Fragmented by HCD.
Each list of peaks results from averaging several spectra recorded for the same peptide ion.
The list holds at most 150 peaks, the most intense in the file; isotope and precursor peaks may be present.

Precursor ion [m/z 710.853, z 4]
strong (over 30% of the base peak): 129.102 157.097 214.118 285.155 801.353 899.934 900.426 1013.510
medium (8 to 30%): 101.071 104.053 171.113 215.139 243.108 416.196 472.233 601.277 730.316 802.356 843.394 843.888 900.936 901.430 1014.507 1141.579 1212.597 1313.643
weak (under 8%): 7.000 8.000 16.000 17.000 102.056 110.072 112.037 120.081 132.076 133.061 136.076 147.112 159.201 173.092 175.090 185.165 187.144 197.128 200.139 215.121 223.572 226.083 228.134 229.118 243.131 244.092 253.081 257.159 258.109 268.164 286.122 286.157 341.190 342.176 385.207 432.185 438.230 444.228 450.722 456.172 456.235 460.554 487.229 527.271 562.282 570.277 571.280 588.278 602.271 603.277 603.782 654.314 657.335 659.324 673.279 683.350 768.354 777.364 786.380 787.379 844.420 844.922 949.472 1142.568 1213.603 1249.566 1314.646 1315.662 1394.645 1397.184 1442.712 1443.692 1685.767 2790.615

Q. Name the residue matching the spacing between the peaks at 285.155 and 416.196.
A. Between the peaks lies a gap of 131.041, matching methionine (M), for which the residue mass is 131.040.

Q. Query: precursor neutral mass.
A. 2839.383 Da, obtained as 4 × (m/z − 1.00728).

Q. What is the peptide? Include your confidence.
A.
  [+43.0058]-LGAMATINQVIDQETAQLVAEEMGHK (99%)

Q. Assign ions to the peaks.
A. 101.071 imm Q, 102.056 imm E, 104.053 imm M, 110.072 imm H, 129.102 a1, 147.112 y1, 157.097 b1, 171.113 internal-VA, 173.092 internal-AT, 187.144 internal-TI-CO, 197.128 internal-TI-H2O, 200.139 internal-IN-CO, 214.118 b2, 215.121 b2 iso1, 215.139 internal-TI, 228.134 internal-IN, 229.118 internal-ID, 243.108 internal-NQ, 244.092 internal-DQ, 257.159 a3, 258.109 internal-QE, 285.155 b3, 286.157 b3 iso1, 341.190 y3, 342.176 internal-NQV, 416.196 b4, 450.722 y8++, 472.233 y4, 487.229 b5, 562.282 y10-H2O++, 570.277 b6-H2O, 571.280 b6-H2O iso1, 588.278 b6, 601.277 y5, 602.271 y5 iso1, 657.335 y12++, 683.350 b7-H2O, 730.316 y6, 777.364 y14-NH3++, 801.353 y7, 802.356 y7 iso1, 843.394 y15++, 843.888 y15++ iso1, 899.934 y16++, 900.426 y8, 901.430 y8 iso1, 949.472 y17++, 1013.510 y9, 1014.507 y9 iso1, 1141.579 y10, 1142.568 y10 iso1, 1212.597 y11, 1213.603 y11 iso1, 1313.643 y12, 1314.646 y12 iso1, 1315.662 y12 iso2, 1442.712 y13, 1443.692 y13 iso1, 1685.767 y15

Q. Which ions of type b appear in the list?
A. b1, b2, b3, b4, b5 and b6.

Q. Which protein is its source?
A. Translation initiation factor IF-2 (infB, P0A705), residues 339 to 364.

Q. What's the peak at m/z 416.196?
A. The ion observed at m/z 416.196 is b4. It represents the first 4 residues (LGAM), charge 1+.

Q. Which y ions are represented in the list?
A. y1, y3, y4, y5, y6, y7, y8, y9, y10, y11, y12, y13, y15, y16 and y17.